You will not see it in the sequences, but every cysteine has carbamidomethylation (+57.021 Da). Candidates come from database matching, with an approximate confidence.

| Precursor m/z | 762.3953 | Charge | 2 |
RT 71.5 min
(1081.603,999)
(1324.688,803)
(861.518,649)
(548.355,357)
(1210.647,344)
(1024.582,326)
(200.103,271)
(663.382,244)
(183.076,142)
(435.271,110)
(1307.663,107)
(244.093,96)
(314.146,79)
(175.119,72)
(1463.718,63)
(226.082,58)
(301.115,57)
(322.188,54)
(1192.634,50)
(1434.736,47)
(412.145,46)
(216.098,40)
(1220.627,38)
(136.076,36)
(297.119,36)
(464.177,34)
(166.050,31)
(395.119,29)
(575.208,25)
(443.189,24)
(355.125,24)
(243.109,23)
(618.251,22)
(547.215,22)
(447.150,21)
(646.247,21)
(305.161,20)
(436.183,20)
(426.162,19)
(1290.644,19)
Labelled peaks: 136.076 = immonium Y | 175.119 = y1 | 183.076 = b2-17 | 200.103 = b2 | 216.098 = internal NE-28 | 226.082 = internal NE-18 | 243.109 = internal QN | 244.093 = internal NE | 297.119 = b3-17 | 301.115 = internal NEG | 305.161 = y2-17 | 314.146 = b3 | 322.188 = y2 | 426.162 = b4-17 | 435.271 = y3 | 443.189 = b4 | 464.177 = internal NEGY | 548.355 = y4 | 646.247 = b6-17 | 663.382 = y5 | 861.518 = y7 | 1024.582 = y8 | 1081.603 = y9 | 1192.634 = y10-18 | 1210.647 = y10 | 1307.663 = y11-17 | 1324.688 = y11 | 1434.736 = y12-18
Hits:
1. AQNEGYVVDILFR (secure, 99%)
Formula: C69H106N18O21
Calculated monoisotopic mass: 1522.7780 Da
Precursor error: -1.3 ppm
Intensity explained: 93%
Cleavages seen: 10 of 12
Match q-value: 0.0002
Specificity: one end was not made by the enzyme
Order taken from the database: A1-Q2

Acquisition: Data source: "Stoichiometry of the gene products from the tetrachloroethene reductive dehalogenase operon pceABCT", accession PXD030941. Proteins were cut into peptides with trypsin. Data acquired on Orbitrap Exploris 480.